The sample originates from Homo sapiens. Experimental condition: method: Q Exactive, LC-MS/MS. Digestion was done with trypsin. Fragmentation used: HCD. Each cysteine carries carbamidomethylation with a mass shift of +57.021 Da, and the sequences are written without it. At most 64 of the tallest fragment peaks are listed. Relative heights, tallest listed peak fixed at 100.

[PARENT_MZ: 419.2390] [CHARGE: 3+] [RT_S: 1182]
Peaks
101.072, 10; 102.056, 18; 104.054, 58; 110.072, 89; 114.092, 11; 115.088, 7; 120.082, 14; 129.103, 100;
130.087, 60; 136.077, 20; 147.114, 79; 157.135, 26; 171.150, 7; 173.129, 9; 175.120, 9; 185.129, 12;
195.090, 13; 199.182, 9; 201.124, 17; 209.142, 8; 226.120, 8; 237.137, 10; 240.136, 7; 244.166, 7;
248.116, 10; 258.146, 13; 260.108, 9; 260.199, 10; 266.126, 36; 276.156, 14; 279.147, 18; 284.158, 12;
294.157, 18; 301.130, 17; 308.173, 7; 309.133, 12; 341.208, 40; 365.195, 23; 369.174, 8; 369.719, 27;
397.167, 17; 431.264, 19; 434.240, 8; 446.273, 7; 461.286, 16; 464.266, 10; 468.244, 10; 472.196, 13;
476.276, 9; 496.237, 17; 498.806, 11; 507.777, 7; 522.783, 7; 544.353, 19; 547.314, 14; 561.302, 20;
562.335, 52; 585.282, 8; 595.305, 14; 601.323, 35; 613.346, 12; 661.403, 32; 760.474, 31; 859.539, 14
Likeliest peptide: MGAHVVVTARSK [0.99]
Precursor mass error: +6.8 ppm
Share of listed intensity explained: 53%
Protein: 11-beta-hydroxysteroid dehydrogenase 1 (HSD11B1, P28845)
Location: 57-68
Protein's organism: Homo sapiens
Residues the ladder does not order: M1-A3, A9-S11
Fragment matches: imm(M) at 104.054 | imm(H) at 110.072 | y_1-H2O at 129.103 | y_1-NH3 at 130.087 | y_1 at 147.114 | b_3 at 260.108 | internal GAH at 266.126 | internal AHV at 308.173 | internal GAHV at 365.195 | a_4 at 369.174 | b_4 at 397.167 | y_4 at 461.286 | a_5 at 468.244 | b_5 at 496.237 | y_9^2 at 498.806 | y_5 at 562.335 | b_6 at 595.305 | y_6 at 661.403 | y_7 at 760.474 | y_8 at 859.539